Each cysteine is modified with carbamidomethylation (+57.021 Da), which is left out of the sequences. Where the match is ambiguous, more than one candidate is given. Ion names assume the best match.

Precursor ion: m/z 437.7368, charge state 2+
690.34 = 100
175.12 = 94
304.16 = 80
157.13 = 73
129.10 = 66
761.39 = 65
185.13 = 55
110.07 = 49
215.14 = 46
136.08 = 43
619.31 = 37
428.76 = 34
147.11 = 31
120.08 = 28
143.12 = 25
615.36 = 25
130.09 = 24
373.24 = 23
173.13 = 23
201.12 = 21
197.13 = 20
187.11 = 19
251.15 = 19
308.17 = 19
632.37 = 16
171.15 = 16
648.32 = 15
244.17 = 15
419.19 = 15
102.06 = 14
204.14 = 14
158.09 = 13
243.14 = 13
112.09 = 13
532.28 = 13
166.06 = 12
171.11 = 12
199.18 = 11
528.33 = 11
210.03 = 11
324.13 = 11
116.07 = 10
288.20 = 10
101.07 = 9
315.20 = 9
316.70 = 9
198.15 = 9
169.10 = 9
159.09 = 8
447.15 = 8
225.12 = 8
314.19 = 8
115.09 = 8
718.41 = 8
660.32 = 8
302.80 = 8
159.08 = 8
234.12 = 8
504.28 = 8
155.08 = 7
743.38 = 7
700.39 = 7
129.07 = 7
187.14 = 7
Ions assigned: y1 +R at 175.12 | y2 +E at 304.16 | y3 +D at 419.19 | y4 +L at 532.28 | y5 +S at 619.31 | y6 +A at 690.34 | y7 +A at 761.39 | b2 +LA at 185.13 | y1-NH3 at 158.09 | y7-H2O at 743.38 | a2 at 157.13 | imm. E at 102.06 | imm. R-NH3 at 112.09
First choice: LAASLDER
Est. probability: 99%
Mods: none | Theoretical neutral mass: 873.4556 Da | Precursor error: +3.9 ppm | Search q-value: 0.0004 | Residues the ladder does not order: none

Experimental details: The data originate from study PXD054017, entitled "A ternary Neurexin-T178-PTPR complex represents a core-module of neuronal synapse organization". Organisms in this study: Mus musculus and Rattus norvegicus. Proteins were cut into peptides with trypsin. Ions fragmented via HCD.